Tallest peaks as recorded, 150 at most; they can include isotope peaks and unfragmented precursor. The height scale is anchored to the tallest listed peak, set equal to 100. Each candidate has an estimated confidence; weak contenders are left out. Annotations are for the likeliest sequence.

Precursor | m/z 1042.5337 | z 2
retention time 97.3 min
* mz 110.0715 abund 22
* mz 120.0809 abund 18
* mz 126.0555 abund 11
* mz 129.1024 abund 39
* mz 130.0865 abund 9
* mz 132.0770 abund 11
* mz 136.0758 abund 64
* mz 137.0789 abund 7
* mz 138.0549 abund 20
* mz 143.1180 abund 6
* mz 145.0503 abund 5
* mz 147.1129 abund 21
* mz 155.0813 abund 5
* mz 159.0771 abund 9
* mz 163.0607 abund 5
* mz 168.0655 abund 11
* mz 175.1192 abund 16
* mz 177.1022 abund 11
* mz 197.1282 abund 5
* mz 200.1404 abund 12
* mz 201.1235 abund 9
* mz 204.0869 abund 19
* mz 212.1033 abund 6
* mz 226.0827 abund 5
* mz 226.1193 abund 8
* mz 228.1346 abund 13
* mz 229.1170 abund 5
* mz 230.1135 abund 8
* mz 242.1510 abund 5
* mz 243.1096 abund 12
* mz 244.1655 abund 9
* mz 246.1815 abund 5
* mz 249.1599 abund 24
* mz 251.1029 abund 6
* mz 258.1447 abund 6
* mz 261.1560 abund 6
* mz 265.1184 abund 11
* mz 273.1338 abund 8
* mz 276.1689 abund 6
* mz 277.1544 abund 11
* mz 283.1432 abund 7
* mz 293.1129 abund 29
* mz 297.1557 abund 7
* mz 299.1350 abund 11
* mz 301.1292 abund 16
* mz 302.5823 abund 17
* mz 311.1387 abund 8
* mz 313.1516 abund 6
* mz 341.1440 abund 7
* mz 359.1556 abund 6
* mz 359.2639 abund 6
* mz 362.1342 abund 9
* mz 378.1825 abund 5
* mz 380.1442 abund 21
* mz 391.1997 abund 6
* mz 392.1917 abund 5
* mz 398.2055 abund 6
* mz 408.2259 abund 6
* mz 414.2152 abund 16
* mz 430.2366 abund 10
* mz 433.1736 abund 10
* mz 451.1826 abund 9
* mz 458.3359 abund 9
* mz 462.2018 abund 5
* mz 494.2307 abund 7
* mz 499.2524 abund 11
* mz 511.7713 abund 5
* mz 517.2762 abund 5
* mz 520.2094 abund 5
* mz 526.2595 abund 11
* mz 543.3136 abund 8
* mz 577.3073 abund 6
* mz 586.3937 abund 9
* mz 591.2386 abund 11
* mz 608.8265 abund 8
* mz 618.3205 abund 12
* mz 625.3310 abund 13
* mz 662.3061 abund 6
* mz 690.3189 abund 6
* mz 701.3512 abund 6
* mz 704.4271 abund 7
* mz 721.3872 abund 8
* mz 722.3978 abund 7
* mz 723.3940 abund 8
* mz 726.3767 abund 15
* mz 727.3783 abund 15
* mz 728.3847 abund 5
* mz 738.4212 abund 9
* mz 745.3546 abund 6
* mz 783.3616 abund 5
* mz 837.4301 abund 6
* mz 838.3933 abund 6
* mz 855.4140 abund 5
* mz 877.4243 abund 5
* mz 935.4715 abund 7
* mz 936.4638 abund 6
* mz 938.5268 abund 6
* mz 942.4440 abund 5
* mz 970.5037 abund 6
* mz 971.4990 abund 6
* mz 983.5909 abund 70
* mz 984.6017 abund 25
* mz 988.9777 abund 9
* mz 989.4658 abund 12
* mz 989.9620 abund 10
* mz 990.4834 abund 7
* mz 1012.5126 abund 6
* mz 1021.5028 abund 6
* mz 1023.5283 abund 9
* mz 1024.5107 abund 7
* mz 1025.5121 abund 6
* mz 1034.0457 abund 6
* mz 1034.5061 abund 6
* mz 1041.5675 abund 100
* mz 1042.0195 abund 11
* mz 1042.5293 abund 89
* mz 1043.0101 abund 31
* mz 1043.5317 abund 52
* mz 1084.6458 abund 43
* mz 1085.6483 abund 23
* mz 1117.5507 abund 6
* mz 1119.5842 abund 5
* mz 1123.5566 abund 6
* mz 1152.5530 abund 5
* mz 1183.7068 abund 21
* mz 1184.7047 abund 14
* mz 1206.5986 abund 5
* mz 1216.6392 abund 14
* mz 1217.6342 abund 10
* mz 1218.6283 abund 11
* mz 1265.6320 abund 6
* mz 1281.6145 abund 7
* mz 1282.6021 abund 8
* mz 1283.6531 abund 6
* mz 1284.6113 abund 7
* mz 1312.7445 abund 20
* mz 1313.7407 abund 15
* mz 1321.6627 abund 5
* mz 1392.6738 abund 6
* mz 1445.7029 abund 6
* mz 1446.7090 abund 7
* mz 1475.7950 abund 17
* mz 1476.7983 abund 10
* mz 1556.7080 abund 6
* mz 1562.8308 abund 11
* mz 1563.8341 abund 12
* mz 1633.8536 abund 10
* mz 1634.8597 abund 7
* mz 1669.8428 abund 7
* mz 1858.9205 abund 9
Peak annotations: y1 147.1129, y2 246.1815, y3 359.2639, y4 458.3359, y5 586.3937, y9 983.5909, y10 1084.6458, y11 1183.7068, y12 1312.7445, y13 1475.7950, y13^2+ 738.4212, y14 1562.8308, y15 1633.8536, b2 293.1129, b3 380.1442, b4 451.1826, y1-18 129.1024, y1-17 130.0865, b3-18 362.1342, b4-18 433.1736, b6-18 591.2386, a2 265.1184, parent^2+ 1042.5293, internal-SAA-18 212.1033, internal-SAA 230.1135, internal-PSN 299.1350, internal-ESAA 359.1556, internal-PSNV 398.2055, internal-PSNVQ 526.2595, internal-PSNVQV 625.3310, imm. Y 136.0758, imm. Y 13C 137.0789, y9 13C 984.6017, y10 13C 1085.6483, y11 13C 1184.7047, y12 13C 1313.7407, y13 13C 1476.7983, y14 13C 1563.8341, y15 13C 1634.8597
Best match: YESAASYEVTPSNVQVLVK
Probability: 99%
Lower-ranked matches: none found
Chemical formula: C93H146N22O32 | Theoretical neutral mass: 2083.0474 Da | Neutral mass: 2083.053 Da

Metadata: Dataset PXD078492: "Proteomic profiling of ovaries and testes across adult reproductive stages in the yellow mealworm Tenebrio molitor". The sample is from Tenebrio molitor. Sample conditions: material: ovary; time: 1 days post-eclosion. Digest: trypsin. MS instrument: Q Exactive HF | fragmentation: HCD.